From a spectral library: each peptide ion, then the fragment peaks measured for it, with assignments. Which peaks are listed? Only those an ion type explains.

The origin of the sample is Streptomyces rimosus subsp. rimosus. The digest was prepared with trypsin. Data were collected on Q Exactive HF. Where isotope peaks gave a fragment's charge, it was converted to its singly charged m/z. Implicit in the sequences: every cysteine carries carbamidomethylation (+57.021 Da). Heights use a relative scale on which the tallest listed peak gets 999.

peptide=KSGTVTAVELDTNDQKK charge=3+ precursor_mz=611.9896
129.103|790 y1-18
147.113|383 y1
556.312|189 b6-18
574.322|181 b6
627.345|262 b7-18
632.336|208 y5
645.358|999 b7
733.385|655 y6
744.427|459 b8
848.412|849 y7
873.467|509 b9
961.497|407 y8
1072.527|240 y9-18
1090.539|492 y9
ID confidence: high, 99%

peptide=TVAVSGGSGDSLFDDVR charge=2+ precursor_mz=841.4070
173.129|412 a2
175.119|136 y1
201.124|579 b2
272.161|691 b3
274.188|462 y2
389.215|127 y3
651.311|117 y5
851.428|294 y7
1023.479|191 y9
1167.535|200 y11
1224.552|458 y12
1311.585|999 y13
1410.652|164 y14
1481.691|207 y15
ID confidence: high, 99%